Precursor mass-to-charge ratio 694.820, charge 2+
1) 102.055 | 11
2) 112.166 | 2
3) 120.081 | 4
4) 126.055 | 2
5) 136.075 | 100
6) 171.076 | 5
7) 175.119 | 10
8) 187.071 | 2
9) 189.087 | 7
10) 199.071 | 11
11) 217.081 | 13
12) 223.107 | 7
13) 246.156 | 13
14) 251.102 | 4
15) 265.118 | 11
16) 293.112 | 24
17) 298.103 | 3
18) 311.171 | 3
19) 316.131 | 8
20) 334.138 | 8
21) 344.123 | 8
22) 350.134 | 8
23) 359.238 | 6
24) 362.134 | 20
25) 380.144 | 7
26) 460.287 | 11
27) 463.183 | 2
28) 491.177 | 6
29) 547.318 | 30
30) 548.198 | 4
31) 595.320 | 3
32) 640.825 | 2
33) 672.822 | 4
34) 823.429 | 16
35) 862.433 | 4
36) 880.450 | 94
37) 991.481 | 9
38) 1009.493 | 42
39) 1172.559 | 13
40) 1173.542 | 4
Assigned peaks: a1+ (102.055); imm(F) (120.081); imm(Y) (136.075); y1+ (175.119); int(EG) (187.071); a2+ (189.087); b2-H2O+ (199.071); b2+ (217.081); int(SY-CO) (223.107); y2+ (246.156); int(SY) (251.102); int(YE-CO) (265.118); int(YE) (293.112); int(GEF-H2O) (316.131); int(GEF) (334.138); int(YEG) (350.134); y3+ (359.238); b3-H2O+ (362.134); b3+ (380.144); y4+ (460.287); int(EGEF) (463.183); b4-H2O+ (491.177); y5+ (547.318); b5-H2O+ (548.198); y7+ (823.429); y8-H2O+ (862.433); y8+ (880.450); y9-H2O+ (991.481); y9+ (1009.493); y10+ (1172.559)
Proposed peptide: ESYEGEFSTIAR - high
Modifications: none
Monoisotopic mass: 1387.6256 Da
Cleavages seen: 9 of 11
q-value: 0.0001
Precursor neutral mass: 1387.625 Da

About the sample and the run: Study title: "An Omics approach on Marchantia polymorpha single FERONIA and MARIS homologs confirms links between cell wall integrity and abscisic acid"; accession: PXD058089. Species: Marchantia polymorpha. Sample conditions: run type: fraction series; material: thallus with rhizoids; pooled conditions: Tak-1, Tak-2, Mpfer-1, Mpmri-1; extract: strong cation exchange fractionation; fraction: SCX fraction 5. The protein sample was treated with trypsin for digestion. For these measurements the instrument was Q Exactive Plus and fragmentation was done by HCD.